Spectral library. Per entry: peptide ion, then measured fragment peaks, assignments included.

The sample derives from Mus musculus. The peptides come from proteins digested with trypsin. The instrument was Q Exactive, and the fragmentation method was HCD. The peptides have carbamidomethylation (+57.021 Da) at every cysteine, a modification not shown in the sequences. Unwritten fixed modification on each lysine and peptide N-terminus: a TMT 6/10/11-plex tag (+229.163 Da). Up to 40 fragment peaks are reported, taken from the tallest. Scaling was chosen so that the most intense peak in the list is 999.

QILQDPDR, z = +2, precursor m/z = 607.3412
101.071	26	Q immonium
112.087	68	R-NH3 immonium
115.087	33	?
116.071	69	?
157.109	32	y1-H2O
158.093	86	y1-NH3
158.118	42	?
175.119	999	y1
176.160	23	?
185.092	45	internal DP-CO
188.128	25	?
188.160	23	?
212.103	21	?
213.087	64	internal DP
223.135	48	?
230.114	53	?
230.170	227	cleaved tag
247.197	46	?
273.120	35	y2-NH3
287.657	21	?
305.137	51	?
330.234	102	a1
352.162	21	?
358.229	374	b1
369.189	27	y3-H2O
370.172	92	y3-NH3
376.277	24	?
387.199	813	y3
443.319	61	a2
451.211	24	?
471.313	230	b2
515.242	24	?
556.401	24	a3
584.398	136	b3
601.424	25	?
678.291	21	?
712.455	74	b4
810.462	23	b5-NH3
827.483	276	b5
1056.549	39	?
Conf.: 0.99

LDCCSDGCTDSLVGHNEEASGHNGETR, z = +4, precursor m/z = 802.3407
110.072	820	H immonium
116.017	345	?
133.043	497	C(cam) immonium
158.118	169	?
167.093	190	internal GH-CO
171.077	153	?
173.129	141	?
175.119	260	y1
178.061	137	?
195.088	277	internal GH
203.067	154	internal SD
230.171	334	cleaved tag
276.167	828	y2
286.104	151	?
298.665	219	?
299.062	337	?
301.060	131	?
318.173	201	?
343.255	315	b1
357.170	163	y6++
359.028	181	?
458.282	999	b2
462.231	245	y4
475.308	274	?
527.303	134	?
576.275	433	y5
618.312	423	b3
687.333	247	?
713.331	159	y6
747.818	165	y14++
750.348	152	a4
770.358	191	y7
778.343	299	b4
857.392	243	y8
865.374	162	b5
928.423	432	y9
980.399	437	b6
1037.423	297	b7
1057.466	140	y10
1300.548	231	y12
Conf.: 0.99

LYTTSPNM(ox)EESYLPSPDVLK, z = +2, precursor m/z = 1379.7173
136.076	99	Y immonium
175.120	28	?
185.092	37	internal SP
186.153	49	?
188.160	98	?
212.103	44	internal PN
213.087	51	internal PD
230.170	999	cleaved tag
315.260	226	a1
343.255	444	b1
359.249	32	y1-NH3
376.276	476	y1
433.299	52	?
469.761	31	?
478.290	33	?
478.324	102	a2
489.361	207	y2
506.319	263	b2
563.341	38	?
579.373	48	a3
588.429	302	y3
607.367	200	b3
690.403	56	b4-H2O
708.409	95	b4
760.693	31	?
777.436	54	b5-H2O
782.989	33	?
795.445	140	b5
800.509	149	y5
966.584	29	y7-H2O
984.597	395	y7
1038.589	30	?
1097.673	45	y8
1461.785	32	?
1533.427	33	?
1849.003	32	?
1933.750	29	?
2025.938	33	?
2708.629	44	?
2720.025	39	?
Conf.: 0.99

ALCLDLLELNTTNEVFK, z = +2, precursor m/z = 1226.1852
175.157	30	?
176.160	37	?
181.097	31	?
186.153	38	?
188.160	124	?
216.098	44	internal NT
230.171	999	cleaved tag
243.135	35	internal LE
246.127	26	?
273.213	255	a1
301.208	557	b1
376.276	422	y1
386.297	100	a2
389.150	58	internal CLD
414.292	317	b2
483.313	102	?
514.805	27	?
523.345	400	y2
546.328	140	a3
574.323	335	b3
596.397	29	?
622.413	170	y3
659.413	47	a4
687.407	100	b4
704.434	30	?
730.450	25	?
751.456	41	y4
802.434	799	b5
865.499	63	y5
887.523	47	a6
915.518	290	b6
966.547	49	y6
1028.603	137	b7
1067.595	52	y7
1157.645	113	b8
1181.640	45	y8
1294.720	28	y9
1384.770	25	b10
1423.758	33	y10
1536.844	28	y11
Conf.: 0.99

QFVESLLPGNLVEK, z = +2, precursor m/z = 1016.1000
110.072	51	?
120.081	51	F immonium
155.082	38	internal PG
173.150	73	?
175.157	44	?
176.160	78	?
186.153	64	?
188.160	106	?
230.171	999	cleaved tag
247.197	107	?
269.125	177	internal PGN
330.234	301	a1
354.214	101	?
358.229	825	b1
376.276	529	y1
382.208	102	internal LPGN
436.257	46	?
464.252	38	?
477.303	215	a2
487.310	77	y2-H2O
505.297	453	b2
505.323	222	y2
529.319	40	?
576.372	145	a3
604.370	313	b3
705.411	59	y11-H2O++
717.472	77	y4
733.409	423	b4
792.446	65	a5
802.430	203	b5-H2O
820.441	521	b5
887.520	46	?
888.535	81	y6
905.530	143	a6
915.515	288	b6-H2O
933.526	340	b6
968.572	39	?
985.590	783	y7
1046.610	268	b7
1098.673	101	y8
Conf.: 0.99

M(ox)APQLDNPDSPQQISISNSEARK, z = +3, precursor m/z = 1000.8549
110.072	135	?
115.087	160	?
213.087	106	?
226.119	479	?
230.171	999	cleaved tag
243.145	113	?
266.693	169	y2++
285.212	231	?
300.119	155	internal PDS
302.211	108	y3++
313.208	493	?
354.178	271	internal PQQ
356.250	217	?
376.276	271	y1
377.206	306	b1
384.245	611	b2-CH4SO
448.243	256	b2
454.230	105	internal PQLD
532.378	125	y2
603.415	186	y3
609.356	285	b4-CH4SO
610.844	120	y9++
673.352	115	b4
837.467	430	b6-CH4SO
843.974	198	y13++
844.472	348	y13++ 13C
887.486	417	y14++
887.988	499	y14++ 13C
951.511	405	b7-CH4SO
979.855	281	?
994.030	168	?
1015.510	113	b7
1020.561	266	y7
1051.057	138	?
1163.591	121	b9-CH4SO
1164.589	142	b9-CH4SO 13C
1203.651	115	y9-NH3
1220.683	380	y9
1333.760	127	y10
1334.766	143	y10 13C
Conf.: 0.99